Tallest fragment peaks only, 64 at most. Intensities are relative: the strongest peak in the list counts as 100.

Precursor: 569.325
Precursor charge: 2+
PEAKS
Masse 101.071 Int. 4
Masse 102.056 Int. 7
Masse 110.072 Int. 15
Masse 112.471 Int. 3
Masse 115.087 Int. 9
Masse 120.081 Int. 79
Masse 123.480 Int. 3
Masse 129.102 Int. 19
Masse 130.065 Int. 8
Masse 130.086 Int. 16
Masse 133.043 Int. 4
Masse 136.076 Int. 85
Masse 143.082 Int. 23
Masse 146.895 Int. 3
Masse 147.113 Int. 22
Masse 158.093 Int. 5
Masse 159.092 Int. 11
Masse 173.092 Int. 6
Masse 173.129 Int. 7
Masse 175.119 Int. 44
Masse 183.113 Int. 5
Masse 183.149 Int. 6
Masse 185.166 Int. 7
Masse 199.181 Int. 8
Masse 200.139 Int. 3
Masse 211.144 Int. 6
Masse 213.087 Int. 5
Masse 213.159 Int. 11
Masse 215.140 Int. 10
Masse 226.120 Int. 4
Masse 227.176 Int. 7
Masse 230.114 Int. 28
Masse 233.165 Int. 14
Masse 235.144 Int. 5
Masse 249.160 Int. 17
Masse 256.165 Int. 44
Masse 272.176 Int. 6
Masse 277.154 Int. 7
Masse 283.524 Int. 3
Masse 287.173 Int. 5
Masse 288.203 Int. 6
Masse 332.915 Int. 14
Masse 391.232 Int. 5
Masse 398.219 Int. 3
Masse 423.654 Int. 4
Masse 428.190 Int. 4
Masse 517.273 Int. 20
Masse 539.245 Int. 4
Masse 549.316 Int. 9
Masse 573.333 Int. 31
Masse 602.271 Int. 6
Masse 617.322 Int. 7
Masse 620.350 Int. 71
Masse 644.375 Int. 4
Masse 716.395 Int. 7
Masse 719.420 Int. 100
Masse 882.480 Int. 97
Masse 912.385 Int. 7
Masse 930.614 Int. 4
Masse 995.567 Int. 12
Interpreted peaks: 175.119 is y1, 288.203 is y2, 549.316 is y4, 620.350 is y5, 719.420 is y6, 882.480 is y7, 995.567 is y8, 143.082 is b2, 256.165 is b3, 158.093 is y1-17, 115.087 is a2, 249.160 is int(LY-28), 277.154 is int(LY), 120.081 is imm. F, 136.076 is imm. Y
Putative peptide: AALYVANFIR
Est. probability: 0.99
Modifications: none
Molecular formula: C54H84N14O13
Theoretical neutral mass: 1136.6342 Da
Bonds covered: 7 of 9
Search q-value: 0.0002

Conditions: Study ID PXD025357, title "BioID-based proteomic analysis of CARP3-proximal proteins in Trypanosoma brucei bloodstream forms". The sample derives from Trypanosoma brucei. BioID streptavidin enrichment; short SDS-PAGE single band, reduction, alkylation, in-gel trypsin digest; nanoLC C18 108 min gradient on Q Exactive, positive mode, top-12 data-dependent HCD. The proteins were cleaved with trypsin. What were the spectra measured on? Q Exactive. Peaks come from MaxQuant's processed lists, in which most multiply charged fragments are given as 1+.